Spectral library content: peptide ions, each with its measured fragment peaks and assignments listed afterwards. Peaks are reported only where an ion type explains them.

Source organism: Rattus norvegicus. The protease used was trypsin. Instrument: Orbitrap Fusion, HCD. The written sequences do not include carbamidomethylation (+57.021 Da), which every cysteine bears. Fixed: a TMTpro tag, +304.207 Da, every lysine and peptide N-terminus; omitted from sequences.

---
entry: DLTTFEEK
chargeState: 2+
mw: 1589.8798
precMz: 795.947
mz: [305.2143, 392.2457, 420.2411, 451.3197, 533.3255, 580.3622, 634.3726, 691.3957, 735.4212, 856.4728, 882.4897, 957.5237, 1011.5312]
intensity: [23, 12, 100, 52, 20, 20, 14, 9, 13, 12, 10, 9, 14]
ion: ["cleaved tag", "a1", "b1", "y1", "b2", "y2", "b3", "y3-H2O", "b4", "y4", "b5", "y5", "b6"]
Assignment confidence: 99%

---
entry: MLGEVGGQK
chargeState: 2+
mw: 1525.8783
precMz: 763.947
mz: [305.2144, 408.2602, 436.2551, 451.3201, 521.3442, 549.3394, 579.3798, 606.3608, 676.3949, 693.4221, 834.4722, 948.5150, 978.5534, 1076.5708, 1091.6409]
intensity: [48, 45, 100, 30, 8, 30, 19, 32, 5, 27, 30, 20, 15, 4, 10]
ion: ["cleaved tag", "a1", "b1", "y1", "a2", "b2", "y2", "b3", "y4-NH3", "y4", "b5", "b7", "y7", "b8", "y8"]
Assignment confidence: 99%

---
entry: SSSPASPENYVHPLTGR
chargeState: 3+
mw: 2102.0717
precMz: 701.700
mz: [136.0758, 158.0925, 175.1190, 183.1494, 199.1079, 211.1442, 227.1028, 232.1405, 235.1191, 256.1292, 316.1617, 331.6904, 333.1883, 341.1455, 392.2466, 446.2721, 479.2787, 504.2095, 526.2986, 538.3160, 543.3252, 548.3002, 566.3107, 662.3738, 680.3842, 706.4061, 734.4009, 779.4528, 793.4387, 803.4222, 821.4327, 942.5162, 1056.5588, 1282.6530]
intensity: [14, 6, 10, 7, 11, 6, 18, 6, 9, 6, 6, 6, 8, 28, 16, 8, 13, 9, 9, 11, 100, 33, 68, 6, 42, 11, 30, 18, 11, 15, 39, 10, 10, 9]
ion: ["Y immonium", "y1-NH3", "y1", "int PL-CO", "int PE-CO", "int PL", "int PE", "y2", "int HP", "int SPA", "y3-NH3", "y6-H2O^2", "y3", "int PEN", "b1", "y4", "b2", "int PENY", "y5-NH3", "a3", "y5", "b3-H2O", "b3", "y6-H2O", "y6", "a5", "b5", "y7", "a6", "b6-H2O", "b6", "y8", "y9", "y11"]
Assignment confidence: 99%

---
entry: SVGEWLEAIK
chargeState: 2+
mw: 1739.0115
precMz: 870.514
mz: [159.0917, 305.2143, 364.2515, 373.1506, 392.2462, 451.3198, 463.3197, 473.3045, 491.3146, 548.3364, 564.4041, 635.4412, 649.3842, 677.3789, 746.4728, 747.4526, 764.4837, 835.4636, 863.4583, 877.5681, 948.5472, 976.5424, 1063.6462, 1105.5846, 1176.6216, 1289.7048]
intensity: [12, 29, 13, 7, 62, 100, 12, 9, 25, 20, 29, 34, 16, 72, 6, 7, 19, 20, 47, 11, 6, 30, 8, 41, 27, 7]
ion: ["W immonium", "cleaved tag", "a1", "int GEW", "b1", "y1", "a2", "b2-H2O", "b2", "b3", "y2", "y3", "a4", "b4", "y4-H2O", "y4-NH3", "y4", "a5", "b5", "y5", "a6", "b6", "y6", "b7", "b8", "b9"]
Assignment confidence: 99%